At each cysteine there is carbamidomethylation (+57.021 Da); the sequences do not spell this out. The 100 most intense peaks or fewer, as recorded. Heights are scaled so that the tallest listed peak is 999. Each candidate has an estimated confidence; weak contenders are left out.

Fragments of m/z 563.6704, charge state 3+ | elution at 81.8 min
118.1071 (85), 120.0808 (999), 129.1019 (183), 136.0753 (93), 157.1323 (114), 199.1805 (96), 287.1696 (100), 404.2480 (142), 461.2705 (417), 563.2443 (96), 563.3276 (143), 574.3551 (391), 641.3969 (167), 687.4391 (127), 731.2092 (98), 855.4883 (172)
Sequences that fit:
1. VK[GG]SVLVDFLIGSGLK	0.90
PTMs: a diglycine remnant of ubiquitin on K2
Chemical formula: C78H133N19O22
Precursor error: +1.3 ppm
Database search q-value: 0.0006
Protein: Inositol-3-phosphate synthase 1 (Isyna1, Q9JHU9)
Position in protein: 311-325
Protein's organism: Mus musculus
Measured neutral mass: 1687.989 Da
Annotated peaks: 404.2480: y4; 461.2705: y5; 574.3551: y6; 687.4391: y7; 641.3969: b5; 855.4883: b7; 129.1019: y1-H2O; 120.0808: immonium F

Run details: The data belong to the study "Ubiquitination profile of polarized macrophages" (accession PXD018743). Organism(s): Mus musculus. Experimental condition: material: macrophages; treatment: interleukin-4; extract: K-ε-GG ubiquitin remnant peptide enrichment. The proteins were cleaved with trypsin. Spectra from Q Exactive, fragmentation method HCD.